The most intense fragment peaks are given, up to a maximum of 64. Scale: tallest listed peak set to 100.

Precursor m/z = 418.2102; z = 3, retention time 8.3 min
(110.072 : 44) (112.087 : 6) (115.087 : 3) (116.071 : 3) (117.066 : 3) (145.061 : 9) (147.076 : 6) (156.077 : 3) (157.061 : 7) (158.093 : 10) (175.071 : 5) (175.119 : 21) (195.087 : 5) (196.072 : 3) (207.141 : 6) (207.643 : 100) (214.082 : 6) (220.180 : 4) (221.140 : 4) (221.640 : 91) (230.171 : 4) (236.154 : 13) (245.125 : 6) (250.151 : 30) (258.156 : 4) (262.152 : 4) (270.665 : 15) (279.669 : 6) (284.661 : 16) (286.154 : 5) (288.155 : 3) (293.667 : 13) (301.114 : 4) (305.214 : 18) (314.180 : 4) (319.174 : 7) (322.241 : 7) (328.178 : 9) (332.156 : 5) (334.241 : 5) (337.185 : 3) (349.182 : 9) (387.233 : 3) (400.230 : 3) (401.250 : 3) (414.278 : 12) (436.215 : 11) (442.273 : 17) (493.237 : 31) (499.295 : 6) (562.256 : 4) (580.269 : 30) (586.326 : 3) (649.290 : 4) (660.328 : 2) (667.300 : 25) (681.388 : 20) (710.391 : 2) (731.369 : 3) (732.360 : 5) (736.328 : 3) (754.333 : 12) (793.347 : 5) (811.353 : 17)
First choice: [TMTpro]-HGSSSGSSSR
Confidence in the match: 99%
Mods: a TMTpro tag on the N-terminus | Molecular formula: C42[13C]7H82N16[15N]2O20 | Monoisotopic mass: 1251.6128 Da | Error: -3.2 ppm | Bond coverage: 9 of 9 | Species: Homo sapiens | Residues the ladder does not order: none
Identified fragments: 110.07 -> immonium H; 112.09 -> immonium R-NH3; 117.07 -> internal GS-CO; 145.06 -> internal GS; 147.08 -> internal SS-CO; 157.06 -> internal SS-H2O; 158.09 -> y1-NH3; 175.07 -> internal SS; 175.12 -> y1; 221.64 -> b1^2; 245.13 -> y2-NH3; 250.15 -> b2^2; 262.15 -> y2; 284.66 -> b3-H2O^2; 293.67 -> b3^2; 305.21 -> whole tag; 328.18 -> b4-H2O^2; 332.16 -> y3-NH3; 337.19 -> b4^2; 349.18 -> y3; 414.28 -> a1; 436.22 -> y4; 442.27 -> b1; 493.24 -> y5; 499.30 -> b2; 562.26 -> y6-H2O; 580.27 -> y6; 586.33 -> b3; 649.29 -> y7-H2O; 667.30 -> y7; 736.33 -> y8-H2O; 754.33 -> y8; 793.35 -> y9-H2O; 811.35 -> y9

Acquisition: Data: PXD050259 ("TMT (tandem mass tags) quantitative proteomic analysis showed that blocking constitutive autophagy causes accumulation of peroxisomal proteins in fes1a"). The sample derives from Arabidopsis thaliana. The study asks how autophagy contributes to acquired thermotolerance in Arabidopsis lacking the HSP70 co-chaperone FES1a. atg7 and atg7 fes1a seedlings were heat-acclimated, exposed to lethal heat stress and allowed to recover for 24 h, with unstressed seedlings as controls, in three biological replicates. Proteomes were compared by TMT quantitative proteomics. The proteins underwent trypsin digestion. Instrument: Q Exactive HF (fragmentation by HCD).